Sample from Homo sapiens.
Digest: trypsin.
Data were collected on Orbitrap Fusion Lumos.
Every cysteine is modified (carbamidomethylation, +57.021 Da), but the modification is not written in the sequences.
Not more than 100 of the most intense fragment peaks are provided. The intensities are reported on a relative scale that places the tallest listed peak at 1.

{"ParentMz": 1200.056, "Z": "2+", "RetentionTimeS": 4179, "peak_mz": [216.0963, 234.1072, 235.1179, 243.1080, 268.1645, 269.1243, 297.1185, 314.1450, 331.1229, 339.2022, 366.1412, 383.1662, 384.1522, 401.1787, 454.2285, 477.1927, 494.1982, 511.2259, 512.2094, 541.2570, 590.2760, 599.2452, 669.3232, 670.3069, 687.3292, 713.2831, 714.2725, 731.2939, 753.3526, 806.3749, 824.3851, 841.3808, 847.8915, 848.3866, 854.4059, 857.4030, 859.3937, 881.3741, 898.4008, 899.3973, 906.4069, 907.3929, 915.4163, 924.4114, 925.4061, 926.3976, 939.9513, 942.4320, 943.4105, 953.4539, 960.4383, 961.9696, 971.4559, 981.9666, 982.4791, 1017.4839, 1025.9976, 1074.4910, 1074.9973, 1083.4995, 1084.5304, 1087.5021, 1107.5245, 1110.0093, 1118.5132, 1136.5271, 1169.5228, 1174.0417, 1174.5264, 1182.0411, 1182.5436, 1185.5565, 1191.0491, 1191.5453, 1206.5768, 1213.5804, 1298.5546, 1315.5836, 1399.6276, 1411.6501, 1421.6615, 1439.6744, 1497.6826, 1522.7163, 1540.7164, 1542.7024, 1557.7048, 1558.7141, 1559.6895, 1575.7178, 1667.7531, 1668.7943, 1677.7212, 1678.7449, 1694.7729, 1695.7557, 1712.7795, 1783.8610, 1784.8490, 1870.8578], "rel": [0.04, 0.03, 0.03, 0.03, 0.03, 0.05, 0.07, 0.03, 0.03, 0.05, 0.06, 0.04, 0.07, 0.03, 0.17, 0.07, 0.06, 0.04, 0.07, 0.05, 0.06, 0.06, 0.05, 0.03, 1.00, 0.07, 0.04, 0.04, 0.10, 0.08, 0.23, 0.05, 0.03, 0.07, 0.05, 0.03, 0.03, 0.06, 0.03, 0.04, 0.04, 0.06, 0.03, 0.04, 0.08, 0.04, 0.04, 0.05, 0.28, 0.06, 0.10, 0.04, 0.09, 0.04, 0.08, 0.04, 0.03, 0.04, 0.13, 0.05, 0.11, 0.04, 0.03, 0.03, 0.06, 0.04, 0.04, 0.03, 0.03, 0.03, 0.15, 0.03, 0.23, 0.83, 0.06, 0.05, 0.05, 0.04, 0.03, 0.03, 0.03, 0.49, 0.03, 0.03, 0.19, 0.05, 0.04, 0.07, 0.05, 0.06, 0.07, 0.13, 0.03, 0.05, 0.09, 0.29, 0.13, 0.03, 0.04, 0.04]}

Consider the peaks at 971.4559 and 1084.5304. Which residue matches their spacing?
Difference 113.0745, in line with leucine or isoleucine (L/I) (residue mass 113.0841).

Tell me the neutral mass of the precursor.
Applying (m/z − 1.00728) × 2 yields 2398.097 Da.

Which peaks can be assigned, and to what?
y2 +SQ 234.1072
y5 +GAD 477.1927
y6 +L 590.2760
y7 +P 687.3292
y8 +H 824.3851
y9 +F 971.4559
y10 +L 1084.5304
y11 +E 1213.5804
y13 +PE 1439.6744
y14 +T 1540.7164
y15 +K 1668.7943
y16 +D 1783.8610
y17 +S 1870.8578
y21^2+ 1107.5245
b3 +QGG 243.1080
b4 +A 314.1450
b5 +S 401.1787
b8 +QSD 731.2939
b9 +K 859.3937
b10 +T 960.4383
b13 +PEE 1315.5836
b15 +LF 1575.7178
b16 +H 1712.7795
b18^2+ +PL 961.9696
b20^2+ +GA 1025.9976
b21^2+ +D 1083.4995
y2-H2O 216.0963
y3-H2O 331.1229
y7-H2O 669.3232
y7-NH3 670.3069
y8-H2O 806.3749
y9-H2O 953.4539
y13-H2O 1421.6615
y14-H2O 1522.7163
b4-NH3 297.1185
b5-H2O 383.1662
b5-NH3 384.1522
b6-H2O 511.2259
b6-NH3 512.2094
b7-NH3 599.2452
b8-H2O 713.2831
b8-NH3 714.2725
b9-H2O 841.3808
b10-H2O 942.4320
b10-NH3 943.4105
b12-NH3 1169.5228
b13-NH3 1298.5546
b14-NH3 1411.6501
b15-H2O 1557.7048
b15-NH3 1558.7141
b16-H2O 1694.7729
b16-NH3 1695.7557
b16-H2O^2+ 847.8915
b16-NH3^2+ 848.3866
b19-NH3^2+ 981.9666
b20-NH3^2+ 1017.4839
b21-H2O^2+ 1074.4910
b21-NH3^2+ 1074.9973
b22-NH3^2+ 1118.5132
parent-H2O^2+ 1191.0491
parent-NH3^2+ 1191.5453
internal HP 235.1179
internal PLG 268.1645
internal PLGA 339.2022
internal PLGAD 454.2285
internal PLGADS 541.2570
internal PEELFH 753.3526

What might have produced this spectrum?
QGGASQSDKTPEELFHPLGADSQ (prob. 99%)